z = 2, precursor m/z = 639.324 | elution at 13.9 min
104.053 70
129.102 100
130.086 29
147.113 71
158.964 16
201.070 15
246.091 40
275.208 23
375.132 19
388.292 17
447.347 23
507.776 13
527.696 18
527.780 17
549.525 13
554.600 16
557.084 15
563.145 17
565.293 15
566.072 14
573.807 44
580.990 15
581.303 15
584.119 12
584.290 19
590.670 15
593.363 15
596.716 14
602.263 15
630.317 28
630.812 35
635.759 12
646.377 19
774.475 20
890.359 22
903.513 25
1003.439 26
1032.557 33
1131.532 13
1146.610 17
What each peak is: 104.053 -> M immonium | 129.102 -> y1-H2O | 130.086 -> y1-NH3 | 147.113 -> y1 | 246.091 -> b2 | 275.208 -> y2 | 375.132 -> b3 | 388.292 -> y3 | 507.776 -> y8-H2O(2+) | 565.293 -> y9-NH3(2+) | 573.807 -> y9(2+) | 630.317 -> parent-H2O(2+) | 630.812 -> parent-NH3(2+) | 646.377 -> y5 | 774.475 -> y6 | 890.359 -> b7 | 903.513 -> y7 | 1003.439 -> b8 | 1032.557 -> y8 | 1131.532 -> b9 | 1146.610 -> y9
Peptide matches:
#1 MNEEKEELKK, high
Formula: C53H92N14O20S; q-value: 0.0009; Measured neutral mass: 1276.633 Da; Residues the ladder does not order: none

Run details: Sample organism: Homo sapiens. Recorded for this sample: strain: HEK293T; material: cells; extract: GST-linear TUBE pulldown, in-gel tryptic digest. The protease used was trypsin. The fragmentation method was HCD, and the measurements were made on Q Exactive.